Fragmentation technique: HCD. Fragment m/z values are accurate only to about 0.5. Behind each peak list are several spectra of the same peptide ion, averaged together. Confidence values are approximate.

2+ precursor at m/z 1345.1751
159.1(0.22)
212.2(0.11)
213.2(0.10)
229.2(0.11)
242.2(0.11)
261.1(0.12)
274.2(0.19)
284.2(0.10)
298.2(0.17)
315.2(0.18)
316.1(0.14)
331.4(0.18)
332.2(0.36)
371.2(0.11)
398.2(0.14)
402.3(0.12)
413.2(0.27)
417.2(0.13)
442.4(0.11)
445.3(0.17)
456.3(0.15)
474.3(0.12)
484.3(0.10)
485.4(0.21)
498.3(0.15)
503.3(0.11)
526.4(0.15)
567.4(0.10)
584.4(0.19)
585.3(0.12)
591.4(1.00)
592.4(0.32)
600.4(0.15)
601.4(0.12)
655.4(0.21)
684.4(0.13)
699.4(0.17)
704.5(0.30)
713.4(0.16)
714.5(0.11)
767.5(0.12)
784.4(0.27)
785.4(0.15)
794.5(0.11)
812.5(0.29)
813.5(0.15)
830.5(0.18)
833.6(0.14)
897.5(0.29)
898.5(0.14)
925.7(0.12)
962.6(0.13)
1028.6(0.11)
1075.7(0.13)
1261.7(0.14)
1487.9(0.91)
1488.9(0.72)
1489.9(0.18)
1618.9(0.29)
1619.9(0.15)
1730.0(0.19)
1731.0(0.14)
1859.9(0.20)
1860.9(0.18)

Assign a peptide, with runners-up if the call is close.
LDSWQTVIQMPEGEIEELPYALK
Chance of being right: 99%
Not ruled out: none

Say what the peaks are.
159.1 immonium W | 212.2 b2-17 | 229.2 b2 | 298.2 b3-18 | 331.4 y3 | 474.3 a4 | 484.3 b4-18 | 591.4 y5 | 592.4 y5+i | 704.5 y6 | 713.4 b6-18 | 812.5 b7-18 | 830.5 b7 | 833.6 y7 | 925.7 b8-18 | 962.6 y8 | 1075.7 y9 | 1261.7 y11 | 1487.9 y13 | 1488.9 y13+i | 1618.9 y14 | 1619.9 y14+i | 1730.0 y15-17 | 1731.0 y15-17+i | 1859.9 y16 | 1860.9 y16+i

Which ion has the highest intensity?
m/z 591.4 is assigned as y5, that is, the last 5 residues (PYALK), charge 1+.

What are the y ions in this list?
y3, y5, y6, y7, y8, y9, y11, y13, y14 and y16.

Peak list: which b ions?
b2 and b7.

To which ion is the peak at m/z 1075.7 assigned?
The peak at m/z 1075.7 is y9: the last 9 residues (IEELPYALK), charge 1+.